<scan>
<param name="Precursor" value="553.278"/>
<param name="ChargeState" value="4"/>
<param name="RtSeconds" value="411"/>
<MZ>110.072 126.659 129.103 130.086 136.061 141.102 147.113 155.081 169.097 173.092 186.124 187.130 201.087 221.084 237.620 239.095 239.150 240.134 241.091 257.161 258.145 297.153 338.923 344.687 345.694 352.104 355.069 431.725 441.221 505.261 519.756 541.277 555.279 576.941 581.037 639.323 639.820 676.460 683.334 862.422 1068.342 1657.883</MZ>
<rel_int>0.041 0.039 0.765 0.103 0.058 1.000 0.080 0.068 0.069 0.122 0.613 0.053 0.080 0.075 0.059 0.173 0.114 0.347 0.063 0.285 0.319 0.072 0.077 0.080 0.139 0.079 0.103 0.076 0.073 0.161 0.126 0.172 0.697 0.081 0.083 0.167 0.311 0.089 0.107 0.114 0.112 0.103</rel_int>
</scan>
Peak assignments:
129.103 y1-H2O
130.086 y1-NH3
141.102 internal AP-CO
147.113 y1
155.081 internal PG
169.097 internal AP
173.092 internal AE-CO
186.124 b1
201.087 internal AE
239.150 b2-H2O
240.134 b2-NH3
257.161 b2
258.145 y2-NH3
297.153 internal GAPA
345.694 y6²⁺
431.725 y8²⁺
505.261 y4
519.756 b12²⁺
555.279 b13²⁺
639.323 b15²⁺
862.422 y8
Best match: (cam)-KAEGGGGGGRPGAPAAGDGKTEQK
Estimated probability: 35%
Could also be: K(cam)AEGGGGGGRPGAPAAGDGKTEQK, 5%
Too few site-determining ions to place the modification firmly.
Precursor neutral mass: 2209.083 Da

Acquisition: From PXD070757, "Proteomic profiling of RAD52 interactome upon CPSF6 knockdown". The sample was taken from Homo sapiens. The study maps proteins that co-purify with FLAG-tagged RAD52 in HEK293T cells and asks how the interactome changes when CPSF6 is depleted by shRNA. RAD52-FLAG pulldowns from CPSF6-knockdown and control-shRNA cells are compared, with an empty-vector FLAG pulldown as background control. Recorded for this sample: strain: HEK293T; material: cells; treatment: RAD52-FLAG bait; extract: anti-FLAG immunoprecipitation. Proteolysis: trypsin. Which instrument and fragmentation? Q Exactive and HCD.